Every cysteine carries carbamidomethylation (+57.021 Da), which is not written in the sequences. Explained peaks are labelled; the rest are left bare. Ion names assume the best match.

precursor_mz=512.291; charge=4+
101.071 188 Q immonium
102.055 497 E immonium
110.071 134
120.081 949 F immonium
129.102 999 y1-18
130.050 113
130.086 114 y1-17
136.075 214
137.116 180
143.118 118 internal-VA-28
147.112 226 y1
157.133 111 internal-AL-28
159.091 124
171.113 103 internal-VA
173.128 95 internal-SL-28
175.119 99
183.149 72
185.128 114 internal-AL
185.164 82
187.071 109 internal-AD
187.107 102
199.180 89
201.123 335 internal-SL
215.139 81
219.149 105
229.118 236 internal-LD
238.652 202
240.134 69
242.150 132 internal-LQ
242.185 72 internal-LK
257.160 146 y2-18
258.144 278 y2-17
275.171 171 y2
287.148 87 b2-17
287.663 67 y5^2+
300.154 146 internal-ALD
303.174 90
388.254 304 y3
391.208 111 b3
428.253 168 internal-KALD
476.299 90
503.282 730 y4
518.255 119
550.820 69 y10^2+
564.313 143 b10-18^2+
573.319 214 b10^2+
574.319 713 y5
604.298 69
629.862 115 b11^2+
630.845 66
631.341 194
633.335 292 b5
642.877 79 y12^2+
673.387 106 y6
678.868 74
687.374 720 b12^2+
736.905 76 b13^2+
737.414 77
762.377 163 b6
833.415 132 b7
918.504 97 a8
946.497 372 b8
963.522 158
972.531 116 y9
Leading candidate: FRSLEEALKALDVADLQK, 99%
Formula: C91H152N24O29
Monoisotopic mass: 2045.1157 Da
Cleavages seen: 14 of 17
Protein match: Transmembrane protein 214 (TMEM214, Q6NUQ4)
Order not shown by the fragments: F1-S3, L4-E5

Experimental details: The sample originates from Homo sapiens. Recorded for this sample: material: prostate tissue (FFPE radical prostatectomy); extract: whole cell protein extract, SAX fractionated; method: Super-SILAC spike-in reference, Q Exactive. Proteolysis was carried out with trypsin. MS2 fragmentation method: HCD.